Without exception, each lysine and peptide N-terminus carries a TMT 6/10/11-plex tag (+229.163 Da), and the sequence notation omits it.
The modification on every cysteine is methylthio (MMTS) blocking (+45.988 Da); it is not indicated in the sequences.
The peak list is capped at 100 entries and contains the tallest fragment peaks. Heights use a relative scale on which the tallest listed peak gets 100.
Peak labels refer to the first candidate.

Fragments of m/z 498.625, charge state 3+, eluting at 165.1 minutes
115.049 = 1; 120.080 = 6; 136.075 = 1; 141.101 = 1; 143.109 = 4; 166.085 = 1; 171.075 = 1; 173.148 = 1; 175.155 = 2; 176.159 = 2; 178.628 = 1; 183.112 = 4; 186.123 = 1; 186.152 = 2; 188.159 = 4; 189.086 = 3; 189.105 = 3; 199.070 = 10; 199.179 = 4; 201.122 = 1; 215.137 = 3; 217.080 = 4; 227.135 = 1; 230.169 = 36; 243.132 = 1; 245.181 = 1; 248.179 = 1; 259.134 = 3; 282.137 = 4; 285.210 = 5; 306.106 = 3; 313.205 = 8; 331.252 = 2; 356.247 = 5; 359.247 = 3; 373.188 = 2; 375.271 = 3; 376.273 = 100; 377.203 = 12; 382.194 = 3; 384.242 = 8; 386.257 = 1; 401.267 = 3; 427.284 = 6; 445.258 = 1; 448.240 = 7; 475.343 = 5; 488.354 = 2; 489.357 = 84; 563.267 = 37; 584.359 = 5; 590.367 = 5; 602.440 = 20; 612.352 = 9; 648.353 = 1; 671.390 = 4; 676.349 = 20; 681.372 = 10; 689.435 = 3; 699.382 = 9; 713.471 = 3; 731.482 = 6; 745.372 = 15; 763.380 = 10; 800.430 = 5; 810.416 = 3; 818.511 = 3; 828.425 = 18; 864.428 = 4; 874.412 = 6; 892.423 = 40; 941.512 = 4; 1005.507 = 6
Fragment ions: 376.273: y1, 489.357: y2, 245.181: y2++, 602.440: y3, 731.482: y4, 818.511: y5, 377.203: b1, 448.240: b2, 563.267: b3, 676.349: b4, 763.380: b5, 892.423: b6, 1005.507: b7, 359.247: y1-NH3, 713.471: y4-H2O, 384.242: b2-CH4SO, 612.352: b4-CH4SO, 699.382: b5-CH4SO, 745.372: b5-H2O, 828.425: b6-CH4SO, 874.412: b6-H2O, 941.512: b7-CH4SO, 648.353: a4, 864.428: a6, 183.112: internal LS-H2O, 189.086: internal SE-CO, 199.070: internal SE-H2O, 201.122: internal LS, 215.137: internal EL-CO, 217.080: internal SE, 243.132: internal EL, 230.169: intact tag
Leading candidate: M[Oxidation]ADLSELLK
ID confidence: 99%
Close rivals: none found
Molecular formula: C60[13C]8H118N12[15N]2O20S | Theoretical neutral mass: 1492.8577 Da | Intensity explained: 79% | Observed mass: 1492.853 Da | Order not fixed by the main ion series: none

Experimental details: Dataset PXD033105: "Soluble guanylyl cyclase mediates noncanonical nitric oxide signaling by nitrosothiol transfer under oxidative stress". The study covers Mus musculus and Rattus norvegicus. Protease used: trypsin. Which instrument? Q Exactive HF.